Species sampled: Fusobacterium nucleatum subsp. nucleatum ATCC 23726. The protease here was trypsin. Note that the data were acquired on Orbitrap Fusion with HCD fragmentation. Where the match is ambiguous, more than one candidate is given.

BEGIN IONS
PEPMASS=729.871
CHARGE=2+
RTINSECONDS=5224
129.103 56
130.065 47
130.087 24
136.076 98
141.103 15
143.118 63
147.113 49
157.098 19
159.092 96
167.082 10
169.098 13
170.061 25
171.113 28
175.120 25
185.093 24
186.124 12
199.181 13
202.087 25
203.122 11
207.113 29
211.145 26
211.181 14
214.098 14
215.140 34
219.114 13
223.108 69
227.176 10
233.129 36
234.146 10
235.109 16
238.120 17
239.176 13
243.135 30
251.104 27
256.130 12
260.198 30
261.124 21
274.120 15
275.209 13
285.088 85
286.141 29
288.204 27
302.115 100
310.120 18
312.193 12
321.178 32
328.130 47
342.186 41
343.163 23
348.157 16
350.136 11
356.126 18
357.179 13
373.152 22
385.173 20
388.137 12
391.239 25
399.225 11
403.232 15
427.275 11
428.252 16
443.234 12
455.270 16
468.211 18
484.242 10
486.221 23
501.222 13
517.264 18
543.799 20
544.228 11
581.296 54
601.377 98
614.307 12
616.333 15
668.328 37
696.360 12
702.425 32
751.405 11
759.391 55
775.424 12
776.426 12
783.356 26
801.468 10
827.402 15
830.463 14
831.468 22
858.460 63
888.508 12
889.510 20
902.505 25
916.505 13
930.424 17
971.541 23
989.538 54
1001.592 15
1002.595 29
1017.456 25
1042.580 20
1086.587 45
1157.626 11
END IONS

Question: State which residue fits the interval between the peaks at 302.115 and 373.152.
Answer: Gap 71.037: alanine (A), residue mass 71.037.

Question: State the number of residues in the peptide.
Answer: 13 residues long.

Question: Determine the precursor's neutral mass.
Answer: Taking the proton mass 1.00728 off the m/z and then multiplying by 2 gives 1457.727 Da.

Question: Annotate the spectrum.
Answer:
y1: 147.11
y2: 260.20
y3: 391.24
y5: 601.38
y6: 702.43
y7: 831.47
y8: 902.51
y9: 989.54
y10: 1086.59
y10^2: 543.80
y11: 1157.63
b2: 302.12
b3: 373.15
y1-H2O: 129.10
y1-NH3: 130.09
a2: 274.12
int. APS-H2O: 238.12
int. APS: 256.13
int. TPL: 312.19
int. PLM: 342.19
int. PSAE: 385.17
int. TPLM: 443.23
int. PLMI: 455.27
int. PSAET: 486.22
W immonium: 159.09

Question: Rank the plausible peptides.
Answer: WDAPSAETPLMIK [99%]
Looks chimeric with: GIDGILIEEEIKK (2+, m/z 728.92): b2 171.11, y2 275.21, b3 286.14, b4 343.16, y6 775.42, y7 888.51, y8 1001.59